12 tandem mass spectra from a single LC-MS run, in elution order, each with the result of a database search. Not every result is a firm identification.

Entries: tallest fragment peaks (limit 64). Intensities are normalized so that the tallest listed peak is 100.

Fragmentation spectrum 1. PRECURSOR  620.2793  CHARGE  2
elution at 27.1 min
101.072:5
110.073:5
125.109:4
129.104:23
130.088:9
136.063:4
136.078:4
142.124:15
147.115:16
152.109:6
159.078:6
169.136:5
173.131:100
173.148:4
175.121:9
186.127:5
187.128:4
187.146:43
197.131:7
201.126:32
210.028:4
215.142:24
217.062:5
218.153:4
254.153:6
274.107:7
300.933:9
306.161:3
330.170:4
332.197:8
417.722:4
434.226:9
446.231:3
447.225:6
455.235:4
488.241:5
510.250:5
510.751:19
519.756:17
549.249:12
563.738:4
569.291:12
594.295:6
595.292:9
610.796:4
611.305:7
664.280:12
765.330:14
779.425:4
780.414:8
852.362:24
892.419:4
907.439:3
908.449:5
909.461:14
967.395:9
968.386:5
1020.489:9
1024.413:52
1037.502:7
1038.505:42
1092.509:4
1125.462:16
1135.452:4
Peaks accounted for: 175.121 -> y1; 306.161 -> y2; 434.226 -> y3; 549.249 -> y4; 664.280 -> y5; 765.330 -> y6; 852.362 -> y7; 967.395 -> y8; 1024.413 -> y9; 1125.462 -> y10; 215.142 -> b2; 197.131 -> b2-18; 254.153 -> b3-18; 187.146 -> a2; 274.107 -> int. TGD; 101.072 -> immonium Q
Assignment: LTGDSTDDQMR as its M+1 isotope
Reliability: high, 99%
Not ruled out: nothing close
Modifications: none | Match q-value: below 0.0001 | Precursor neutral mass: 1238.544 Da (M+1 peak)

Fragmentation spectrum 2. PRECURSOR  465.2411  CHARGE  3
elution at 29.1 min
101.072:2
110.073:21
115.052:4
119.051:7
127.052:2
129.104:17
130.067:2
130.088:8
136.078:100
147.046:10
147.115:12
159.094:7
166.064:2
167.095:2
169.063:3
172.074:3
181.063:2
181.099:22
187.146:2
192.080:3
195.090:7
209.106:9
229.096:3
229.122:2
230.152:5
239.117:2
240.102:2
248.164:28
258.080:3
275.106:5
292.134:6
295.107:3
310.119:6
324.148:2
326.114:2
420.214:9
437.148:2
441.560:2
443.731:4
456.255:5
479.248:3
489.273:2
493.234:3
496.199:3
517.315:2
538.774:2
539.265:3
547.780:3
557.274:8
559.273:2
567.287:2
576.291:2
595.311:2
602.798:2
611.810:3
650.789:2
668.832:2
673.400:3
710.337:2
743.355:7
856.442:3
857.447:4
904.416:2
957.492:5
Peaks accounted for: 147.115 -> y1; 595.311 -> y5; 443.731 -> y8^2; 957.492 -> y9; 479.248 -> y9^2; 441.560 -> y12^3; 209.106 -> b2; 493.234 -> b10^2; 129.104 -> y1-18; 130.088 -> y1-17; 167.095 -> int. GH-28; 195.090 -> int. GH; 229.122 -> int. ID; 110.073 -> immonium H; 136.078 -> immonium Y
Assignment: AHIDAPGHADYVK
Reliability: medium, 75%
Not ruled out: nothing close
Precursor neutral mass: 1392.701 Da

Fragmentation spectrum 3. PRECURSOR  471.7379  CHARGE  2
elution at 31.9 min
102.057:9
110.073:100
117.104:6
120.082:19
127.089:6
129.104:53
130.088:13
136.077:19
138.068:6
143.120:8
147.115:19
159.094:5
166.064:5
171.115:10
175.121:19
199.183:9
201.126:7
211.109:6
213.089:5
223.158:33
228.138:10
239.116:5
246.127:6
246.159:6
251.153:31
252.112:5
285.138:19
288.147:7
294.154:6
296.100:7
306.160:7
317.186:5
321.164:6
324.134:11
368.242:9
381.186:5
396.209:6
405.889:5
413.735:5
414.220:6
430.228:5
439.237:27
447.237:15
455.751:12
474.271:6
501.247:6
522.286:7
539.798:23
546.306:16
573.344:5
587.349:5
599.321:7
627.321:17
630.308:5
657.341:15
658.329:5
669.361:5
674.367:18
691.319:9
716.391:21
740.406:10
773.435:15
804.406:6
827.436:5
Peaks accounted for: 147.115 -> y1; 294.154 -> y2; 381.186 -> y3; 691.319 -> y5; 804.406 -> y6; 251.153 -> b2; 414.220 -> b3; 129.104 -> y1-18; 130.088 -> y1-17; 317.186 -> y3-64; 627.321 -> y5-64; 740.406 -> y6-64; 396.209 -> b3-18; 630.308 -> b5-18; 223.158 -> a2; 439.237 -> precursor-64^2; 110.073 -> immonium H; 120.082 -> immonium F; 136.077 -> immonium Y
Assignment: HLYFSM(+15.99)K as its M+1 isotope
Reliability: high, 99%
Not ruled out: nothing close
Modifications: oxidation on M6 | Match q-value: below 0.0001 | Precursor neutral mass: 941.461 Da (M+1 peak)

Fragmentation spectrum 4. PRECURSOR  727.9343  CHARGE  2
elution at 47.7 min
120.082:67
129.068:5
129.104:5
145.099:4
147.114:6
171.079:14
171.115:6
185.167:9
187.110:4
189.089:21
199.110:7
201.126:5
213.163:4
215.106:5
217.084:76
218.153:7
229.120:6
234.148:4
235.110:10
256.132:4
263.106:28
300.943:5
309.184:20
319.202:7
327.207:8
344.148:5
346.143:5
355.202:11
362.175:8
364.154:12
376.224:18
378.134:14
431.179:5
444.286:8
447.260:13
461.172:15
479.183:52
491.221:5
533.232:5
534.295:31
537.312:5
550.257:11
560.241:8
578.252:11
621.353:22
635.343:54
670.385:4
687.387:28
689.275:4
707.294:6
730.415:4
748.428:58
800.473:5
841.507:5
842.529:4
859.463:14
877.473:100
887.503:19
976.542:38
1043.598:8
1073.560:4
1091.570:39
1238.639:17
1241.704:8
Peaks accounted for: 687.387 -> y7; 800.473 -> y8; 887.503 -> y9; 1043.598 -> y11; 1241.704 -> y13; 621.353 -> y13^2; 213.163 -> b2; 185.167 -> a2
Assignment: VIPTGVSLPSTGVAR as its M+1 isotope
Reliability: medium, 65%
Not ruled out: nothing close
Precursor neutral mass: 1453.854 Da (M+1 peak)

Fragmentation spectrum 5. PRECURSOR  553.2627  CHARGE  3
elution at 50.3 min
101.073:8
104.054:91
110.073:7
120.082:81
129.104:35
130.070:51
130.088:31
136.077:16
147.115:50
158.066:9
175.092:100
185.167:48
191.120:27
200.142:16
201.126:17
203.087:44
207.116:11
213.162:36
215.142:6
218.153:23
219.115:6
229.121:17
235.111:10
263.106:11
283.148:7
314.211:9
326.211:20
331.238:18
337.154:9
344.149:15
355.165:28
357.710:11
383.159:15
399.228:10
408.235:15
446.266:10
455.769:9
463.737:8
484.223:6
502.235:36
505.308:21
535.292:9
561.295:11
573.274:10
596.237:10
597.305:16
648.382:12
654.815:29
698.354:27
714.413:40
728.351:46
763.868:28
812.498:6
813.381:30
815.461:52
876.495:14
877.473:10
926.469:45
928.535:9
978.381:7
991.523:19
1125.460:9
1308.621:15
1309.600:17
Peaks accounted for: 147.115 -> y1; 218.153 -> y2; 331.238 -> y3; 446.266 -> y4; 561.295 -> y5; 698.354 -> y6; 813.381 -> y7; 926.469 -> y8; 463.737 -> y8^2; 597.305 -> y11^2; 1308.621 -> y12; 654.815 -> y12^2; 728.351 -> y13^2; 763.868 -> y14^2; 203.087 -> b2; 129.104 -> y1-18; 130.088 -> y1-17; 200.142 -> y2-18; 201.126 -> y2-17; 314.211 -> y3-17; 175.092 -> a2; 191.120 -> int. AF-28; 219.115 -> int. AF; 229.121 -> int. LD; 235.111 -> int. FD-28; 263.106 -> int. FD; 344.149 -> int. DDL; 383.159 -> int. DN(-17.03)GI; 399.228 -> int. GILD; 104.054 -> immonium M; 110.073 -> immonium H; 120.082 -> immonium F
Assignment: MAFDN(-17.03)GILDHDDLAK
Reliability: medium, 70%
Not ruled out: nothing close
Precursor neutral mass: 1656.766 Da

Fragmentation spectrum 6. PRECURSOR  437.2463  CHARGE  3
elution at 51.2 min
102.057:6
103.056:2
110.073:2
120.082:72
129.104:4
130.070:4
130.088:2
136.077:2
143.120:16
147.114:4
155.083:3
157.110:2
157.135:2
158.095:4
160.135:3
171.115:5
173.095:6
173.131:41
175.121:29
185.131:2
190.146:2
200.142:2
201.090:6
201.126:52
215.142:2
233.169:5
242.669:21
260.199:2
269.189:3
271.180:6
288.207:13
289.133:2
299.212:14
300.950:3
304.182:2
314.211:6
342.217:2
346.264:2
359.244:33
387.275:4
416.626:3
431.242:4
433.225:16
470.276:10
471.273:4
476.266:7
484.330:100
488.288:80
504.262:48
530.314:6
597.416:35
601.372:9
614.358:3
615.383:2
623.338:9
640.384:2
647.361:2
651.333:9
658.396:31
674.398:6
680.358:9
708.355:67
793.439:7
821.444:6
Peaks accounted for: 175.121 -> y1; 288.207 -> y2; 359.244 -> y3; 488.288 -> y4; 601.372 -> y5; 658.396 -> y6; 304.182 -> b2; 433.225 -> b3; 504.262 -> b4; 651.333 -> b5; 708.355 -> b6; 821.444 -> b7; 157.110 -> y1-18; 158.095 -> y1-17; 271.180 -> y2-17; 342.217 -> y3-17; 470.276 -> y4-18; 640.384 -> y6-18; 476.266 -> a4; 623.338 -> a5; 680.358 -> a6; 143.120 -> int. GI-28; 157.135 -> int. AL-28; 171.115 -> int. GI; 173.095 -> int. EA-28; 185.131 -> int. AL; 201.090 -> int. EA; 102.057 -> immonium E; 120.082 -> immonium F
Assignment: RFEAFGIEALR as its M+1 isotope
Reliability: high, 99%
Not ruled out: nothing close
Modifications: none | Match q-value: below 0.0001 | Precursor neutral mass: 1308.717 Da (M+1 peak)

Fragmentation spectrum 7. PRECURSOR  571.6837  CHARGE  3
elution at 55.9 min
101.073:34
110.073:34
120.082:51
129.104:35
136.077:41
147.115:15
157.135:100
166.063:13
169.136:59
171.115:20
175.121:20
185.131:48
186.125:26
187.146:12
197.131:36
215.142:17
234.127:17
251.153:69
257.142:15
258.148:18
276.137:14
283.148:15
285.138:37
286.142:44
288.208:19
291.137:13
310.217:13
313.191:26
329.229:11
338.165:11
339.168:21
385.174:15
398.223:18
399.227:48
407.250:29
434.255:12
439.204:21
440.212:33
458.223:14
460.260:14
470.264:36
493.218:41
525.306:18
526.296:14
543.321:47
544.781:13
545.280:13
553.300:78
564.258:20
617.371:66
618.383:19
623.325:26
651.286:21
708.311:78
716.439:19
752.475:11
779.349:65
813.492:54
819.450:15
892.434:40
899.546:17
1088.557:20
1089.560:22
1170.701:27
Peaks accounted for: 175.121 -> y1; 288.208 -> y2; 617.371 -> y5; 716.439 -> y6; 813.492 -> y7; 407.250 -> y7^2; 1170.701 -> y10; 171.115 -> b2; 258.148 -> b3; 752.475 -> b8; 899.546 -> b9; 525.306 -> b6-17; 120.082 -> immonium F
Assignment: LGSVGKPLFPVSIEIR as its M+1 isotope
Reliability: high, 99%
Not ruled out: nothing close
Modifications: none | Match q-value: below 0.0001 | Precursor neutral mass: 1712.029 Da (M+1 peak)

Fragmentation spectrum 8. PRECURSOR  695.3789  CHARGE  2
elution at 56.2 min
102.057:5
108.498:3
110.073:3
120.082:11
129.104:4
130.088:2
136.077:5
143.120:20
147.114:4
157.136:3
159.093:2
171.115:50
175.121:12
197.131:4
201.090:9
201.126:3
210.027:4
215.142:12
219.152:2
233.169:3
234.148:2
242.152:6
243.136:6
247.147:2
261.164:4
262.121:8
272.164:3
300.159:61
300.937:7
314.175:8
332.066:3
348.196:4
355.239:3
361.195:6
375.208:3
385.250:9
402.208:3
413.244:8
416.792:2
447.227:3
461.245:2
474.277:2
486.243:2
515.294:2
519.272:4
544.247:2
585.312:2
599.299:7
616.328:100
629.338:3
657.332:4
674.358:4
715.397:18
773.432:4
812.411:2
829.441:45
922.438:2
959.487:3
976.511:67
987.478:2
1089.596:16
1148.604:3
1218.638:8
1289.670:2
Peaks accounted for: 175.121 -> y1; 519.272 -> y4; 616.328 -> y5; 715.397 -> y6; 829.441 -> y7; 976.511 -> y8; 1089.596 -> y9; 1218.638 -> y10; 1289.670 -> y11; 171.115 -> b2; 300.159 -> b3; 413.244 -> b4; 674.358 -> b6; 773.432 -> b7; 599.299 -> y5-17; 812.411 -> y7-17; 959.487 -> y8-17; 657.332 -> b6-17; 143.120 -> a2; 272.164 -> a3; 385.250 -> a4; 197.131 -> int. VP; 201.090 -> int. AE; 215.142 -> int. EI-28; 233.169 -> int. IF-28; 243.136 -> int. EI; 261.164 -> int. IF; 262.121 -> int. FN; 314.175 -> int. AEI; 375.208 -> int. IFN; 461.245 -> int. AEIF; 474.277 -> int. IFNV; 102.057 -> immonium E; 120.082 -> immonium F; 159.093 -> immonium W
Assignment: VAEIFNVPSAWR as its M+1 isotope
Reliability: high, 99%
Not ruled out: nothing close
Modifications: none | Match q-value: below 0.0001 | Precursor neutral mass: 1388.743 Da (M+1 peak)

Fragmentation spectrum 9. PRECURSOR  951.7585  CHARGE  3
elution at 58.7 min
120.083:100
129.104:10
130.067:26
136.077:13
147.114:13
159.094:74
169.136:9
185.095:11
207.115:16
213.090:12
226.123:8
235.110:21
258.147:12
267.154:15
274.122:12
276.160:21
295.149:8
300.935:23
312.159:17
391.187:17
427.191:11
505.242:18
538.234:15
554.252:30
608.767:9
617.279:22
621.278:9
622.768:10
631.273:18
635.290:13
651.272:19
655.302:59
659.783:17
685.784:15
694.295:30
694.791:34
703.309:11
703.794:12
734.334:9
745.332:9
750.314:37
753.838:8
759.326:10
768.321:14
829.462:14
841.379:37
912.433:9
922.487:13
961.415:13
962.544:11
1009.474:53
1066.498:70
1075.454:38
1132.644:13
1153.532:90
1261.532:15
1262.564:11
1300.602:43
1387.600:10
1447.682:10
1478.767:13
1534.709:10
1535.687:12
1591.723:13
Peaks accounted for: 147.114 -> y1; 276.160 -> y2; 391.187 -> y3; 554.252 -> y4; 655.302 -> y5; 841.379 -> y6; 912.433 -> y7; 1009.474 -> y8; 505.242 -> y8^2; 1066.498 -> y9; 1153.532 -> y10; 1300.602 -> y11; 1447.682 -> y12; 1534.709 -> y13; 1591.723 -> y14; 213.090 -> b2; 312.159 -> b3; 427.191 -> b4; 621.278 -> b6; 750.314 -> b7; 961.415 -> b9; 1075.454 -> b10; 538.234 -> b10^2; 1261.532 -> b11; 631.273 -> b11^2; 659.783 -> b12^2; 703.309 -> b13^2; 129.104 -> y1-18; 258.147 -> y2-18; 130.067 -> y2-17^2; 622.768 -> b11-17^2; 651.272 -> b12-17^2; 1387.600 -> b13-18; 694.295 -> b13-18^2; 694.791 -> b13-17^2; 768.321 -> b14-17^2; 185.095 -> a2; 207.115 -> int. SF-28; 226.123 -> int. GPA; 235.110 -> int. SF; 267.154 -> int. FF-28; 295.149 -> int. FF; 635.290 -> int. PVDGHE; 120.083 -> immonium F; 136.077 -> immonium Y; 159.094 -> immonium W
Assignment: DPVDGHEPNNWGSFFSGPAWTYDEK as its M+1 isotope
Reliability: high, 99%
Not ruled out: nothing close
Modifications: none | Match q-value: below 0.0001 | Precursor neutral mass: 2852.254 Da (M+1 peak)

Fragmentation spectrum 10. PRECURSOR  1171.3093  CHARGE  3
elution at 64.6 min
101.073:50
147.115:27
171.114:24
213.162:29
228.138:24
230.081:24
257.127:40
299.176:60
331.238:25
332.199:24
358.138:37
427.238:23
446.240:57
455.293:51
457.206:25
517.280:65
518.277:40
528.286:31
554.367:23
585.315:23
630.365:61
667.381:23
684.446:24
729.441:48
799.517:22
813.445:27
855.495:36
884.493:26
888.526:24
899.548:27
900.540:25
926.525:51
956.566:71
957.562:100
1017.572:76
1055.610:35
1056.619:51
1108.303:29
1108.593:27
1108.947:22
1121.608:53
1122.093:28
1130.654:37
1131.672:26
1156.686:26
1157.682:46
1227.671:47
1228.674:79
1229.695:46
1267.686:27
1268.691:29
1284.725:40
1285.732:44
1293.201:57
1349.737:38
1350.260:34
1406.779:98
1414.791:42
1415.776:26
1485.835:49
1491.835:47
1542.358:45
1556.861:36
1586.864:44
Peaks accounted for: 147.115 -> y1; 331.238 -> y3; 799.517 -> y8; 1121.608 -> y21^2; 1228.674 -> y23^2; 1293.201 -> y24^2; 1349.737 -> y25^2; 1406.779 -> y26^2; 1491.835 -> y28^2; 1542.358 -> y29^2; 171.114 -> b2; 299.176 -> b3; 427.238 -> b4; 528.286 -> b5; 585.315 -> b6; 1268.691 -> b12; 101.073 -> immonium Q
Assignment: VAQQTGINIETLSSVNDLSN(+0.98)HDFLLAGQVLALK as its M+2 isotope
Reliability: low, 45%
Not ruled out: VAQQTGINIETLSSVN(+0.98)DLSNHDFLLAGQVLALK as its M+2 isotope [low, 40%]
Precursor neutral mass: 3510.906 Da (M+2 peak)

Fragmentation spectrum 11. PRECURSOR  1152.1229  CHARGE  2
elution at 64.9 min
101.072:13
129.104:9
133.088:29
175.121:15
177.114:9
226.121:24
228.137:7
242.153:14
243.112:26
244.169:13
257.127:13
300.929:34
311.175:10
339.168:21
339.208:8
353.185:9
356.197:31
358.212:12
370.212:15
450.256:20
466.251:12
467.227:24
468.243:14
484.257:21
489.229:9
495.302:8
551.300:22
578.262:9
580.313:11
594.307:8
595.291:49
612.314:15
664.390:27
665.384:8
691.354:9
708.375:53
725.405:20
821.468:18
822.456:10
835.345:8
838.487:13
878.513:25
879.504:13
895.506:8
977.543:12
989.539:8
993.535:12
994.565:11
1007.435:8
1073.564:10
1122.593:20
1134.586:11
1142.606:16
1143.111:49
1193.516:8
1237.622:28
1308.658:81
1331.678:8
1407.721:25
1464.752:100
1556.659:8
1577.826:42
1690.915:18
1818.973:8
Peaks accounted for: 175.121 -> y1; 450.256 -> y4; 551.300 -> y5; 664.390 -> y6; 878.513 -> y8; 993.535 -> y9; 1122.593 -> y10; 1237.622 -> y11; 1308.658 -> y12; 1407.721 -> y13; 1464.752 -> y14; 1577.826 -> y15; 1690.915 -> y16; 1818.973 -> y17; 243.112 -> b2; 356.197 -> b3; 484.257 -> b4; 612.314 -> b5; 725.405 -> b6; 838.487 -> b7; 895.506 -> b8; 994.565 -> b9; 339.168 -> b3-17; 466.251 -> b4-18; 467.227 -> b4-17; 594.307 -> b5-18; 595.291 -> b5-17; 708.375 -> b6-17; 821.468 -> b7-17; 977.543 -> b9-17; 101.072 -> a1; 1142.606 -> precursor-18^2; 1143.111 -> precursor-17^2; 228.137 -> int. NL; 242.153 -> int. LQ; 257.127 -> int. QQ; 370.212 -> int. LQQ
Assignment: QNLQQLLGVADEDTILTGFAR as its M+1 isotope
Reliability: high, 99%
Not ruled out: nothing close
Modifications: none | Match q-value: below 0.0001 | Precursor neutral mass: 2302.231 Da (M+1 peak)

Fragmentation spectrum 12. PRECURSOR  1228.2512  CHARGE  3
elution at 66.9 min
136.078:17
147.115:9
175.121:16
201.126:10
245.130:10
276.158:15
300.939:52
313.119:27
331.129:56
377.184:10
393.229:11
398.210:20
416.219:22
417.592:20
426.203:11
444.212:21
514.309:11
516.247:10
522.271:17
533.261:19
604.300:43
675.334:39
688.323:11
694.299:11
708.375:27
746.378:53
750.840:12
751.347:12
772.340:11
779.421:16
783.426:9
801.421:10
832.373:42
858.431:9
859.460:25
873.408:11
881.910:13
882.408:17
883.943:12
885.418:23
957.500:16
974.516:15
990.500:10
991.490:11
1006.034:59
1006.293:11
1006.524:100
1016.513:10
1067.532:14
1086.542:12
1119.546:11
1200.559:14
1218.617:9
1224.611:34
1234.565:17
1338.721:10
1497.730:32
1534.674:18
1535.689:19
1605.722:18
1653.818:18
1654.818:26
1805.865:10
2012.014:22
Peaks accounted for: 147.115 -> y1; 276.158 -> y2; 533.261 -> y4; 604.300 -> y5; 675.334 -> y6; 746.378 -> y7; 859.460 -> y8; 990.500 -> y9; 1119.546 -> y10; 1234.565 -> y11; 1534.674 -> y14; 1605.722 -> y15; 772.340 -> b6; 885.418 -> b7; 1200.559 -> b10; 750.840 -> b13^2; 832.373 -> b14^2; 881.910 -> b15^2; 1067.532 -> b9-18; 377.184 -> int. NYV; 136.078 -> immonium Y; 751.347 -> b13^2 isotope; 882.408 -> b15^2 isotope; 1535.689 -> y14 isotope
Assignment: LYNHDEITVDGENYVISLADNADEMIAAAQEEK as its M+2 isotope
Reliability: high, 99%
Not ruled out: nothing close
Modifications: none | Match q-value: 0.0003 | Precursor neutral mass: 3681.732 Da (M+2 peak)

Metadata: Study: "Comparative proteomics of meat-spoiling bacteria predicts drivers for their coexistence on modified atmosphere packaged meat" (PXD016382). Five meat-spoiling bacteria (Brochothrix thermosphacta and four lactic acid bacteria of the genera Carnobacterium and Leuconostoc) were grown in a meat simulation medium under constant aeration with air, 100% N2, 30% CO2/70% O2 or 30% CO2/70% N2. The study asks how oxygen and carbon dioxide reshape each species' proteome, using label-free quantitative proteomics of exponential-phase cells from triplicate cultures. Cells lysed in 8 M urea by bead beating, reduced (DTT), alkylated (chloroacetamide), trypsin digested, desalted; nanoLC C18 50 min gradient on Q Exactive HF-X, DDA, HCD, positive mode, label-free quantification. Sample details: material: bacterial cells; medium: meat simulation medium; time: exponential growth phase. Peptides were generated by digestion with trypsin. These are HCD spectra acquired on Q Exactive HF-X.